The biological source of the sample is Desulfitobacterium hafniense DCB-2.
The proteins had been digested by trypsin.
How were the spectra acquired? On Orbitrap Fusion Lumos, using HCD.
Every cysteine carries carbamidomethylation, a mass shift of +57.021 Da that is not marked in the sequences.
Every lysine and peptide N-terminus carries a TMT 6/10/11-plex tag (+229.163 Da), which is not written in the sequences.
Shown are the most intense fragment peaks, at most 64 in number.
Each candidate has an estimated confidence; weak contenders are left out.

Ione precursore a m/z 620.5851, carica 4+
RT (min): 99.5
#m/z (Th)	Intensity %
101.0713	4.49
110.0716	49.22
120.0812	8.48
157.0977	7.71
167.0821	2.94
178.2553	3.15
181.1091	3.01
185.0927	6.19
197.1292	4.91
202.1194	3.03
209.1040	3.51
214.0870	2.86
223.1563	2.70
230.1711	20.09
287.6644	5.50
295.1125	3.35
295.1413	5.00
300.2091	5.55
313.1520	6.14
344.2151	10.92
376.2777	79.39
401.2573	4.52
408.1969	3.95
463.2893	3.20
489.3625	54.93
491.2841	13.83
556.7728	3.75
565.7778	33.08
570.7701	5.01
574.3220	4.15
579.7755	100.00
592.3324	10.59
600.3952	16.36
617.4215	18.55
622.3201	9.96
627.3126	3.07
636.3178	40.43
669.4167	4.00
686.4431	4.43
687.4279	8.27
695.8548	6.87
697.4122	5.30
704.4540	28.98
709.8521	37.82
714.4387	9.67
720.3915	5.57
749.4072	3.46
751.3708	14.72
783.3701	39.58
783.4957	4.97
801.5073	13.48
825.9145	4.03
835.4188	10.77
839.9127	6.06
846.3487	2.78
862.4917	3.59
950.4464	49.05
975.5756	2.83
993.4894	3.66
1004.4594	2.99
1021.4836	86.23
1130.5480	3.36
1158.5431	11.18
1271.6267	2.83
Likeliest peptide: NFTQDDAHIFM[Oxidation]LPSQIK (prob. 0.99)
Molecular formula: C106[13C]8H177N25[15N]2O32S
Theoretical neutral mass: 2478.2983 Da
Precursor error: +5.2 ppm
Intensity explained: 86%
Cleavages seen: 16 of 16
Organism: Desulfitobacterium hafniense
Order taken from the database: none
Peak annotations: 101.0713 (Q immonium) | 110.0716 (H immonium) | 120.0812 (F immonium) | 157.0977 (internal-PS-28) | 167.0821 (internal-PS-18) | 181.1091 (internal-AH-28) | 185.0927 (internal-PS) | 209.1040 (internal-AH) | 230.1711 (intact tag) | 295.1125 (internal-FM[Oxidation]) | 295.1413 (internal-PSQ-18) | 313.1520 (internal-PSQ) | 344.2151 (b1) | 376.2777 (y1) | 401.2573 (y5(2+)) | 408.1969 (internal-IFM[Oxidation]) | 463.2893 (a2) | 489.3625 (y2) | 491.2841 (b2) | 570.7701 (b8-18(2+)) | 574.3220 (b3-18) | 579.7755 (b8(2+)) | 592.3324 (b3) | 600.3952 (y3-17) | 617.4215 (y3) | 627.3126 (b9-18(2+)) | 636.3178 (b9(2+)) | 686.4431 (y4-18) | 687.4279 (y4-17) | 704.4540 (y4) | 709.8521 (b10(2+)) | 720.3915 (b4) | 783.3701 (b11(2+)) | 783.4957 (y5-18) | 801.5073 (y5) | 835.4188 (b5) | 839.9127 (b12(2+)) | 950.4464 (b6) | 993.4894 (a7) | 1004.4594 (b7-17) | 1021.4836 (b7) | 1130.5480 (a8) | 1158.5431 (b8) | 1271.6267 (b9)